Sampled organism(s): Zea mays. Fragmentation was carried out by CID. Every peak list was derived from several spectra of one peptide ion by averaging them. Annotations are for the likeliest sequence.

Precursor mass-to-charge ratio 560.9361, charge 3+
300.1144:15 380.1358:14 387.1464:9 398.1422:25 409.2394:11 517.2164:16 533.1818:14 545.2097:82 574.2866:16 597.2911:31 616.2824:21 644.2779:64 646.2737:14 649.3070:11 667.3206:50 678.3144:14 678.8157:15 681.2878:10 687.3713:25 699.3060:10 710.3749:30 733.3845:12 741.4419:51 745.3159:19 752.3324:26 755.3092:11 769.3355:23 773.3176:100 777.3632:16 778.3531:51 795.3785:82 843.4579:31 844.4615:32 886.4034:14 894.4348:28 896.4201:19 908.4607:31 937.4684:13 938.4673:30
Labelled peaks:
* 409.24 = y3 +YVK
* 667.32 = y5 +EE
* 795.38 = y6 +Q
* 908.46 = y7 +I
* 398.14 = b3 +HME
* 545.21 = b4 +F
* 644.28 = b5 +V
* 773.32 = b6 +E
* 886.40 = b7 +I
* 649.31 = y5-H2O
* 777.36 = y6-H2O
* 778.35 = y6-NH3
* 380.14 = b3-H2O
* 755.31 = b6-H2O
* 517.22 = a4
* 616.28 = a5
* 745.32 = a6
* 387.15 = internal QEE
Assignment: HMEFVEIQEEYVK
Probability correct: 99%
Formula: C76H113N17O24S
Intensity explained: 58%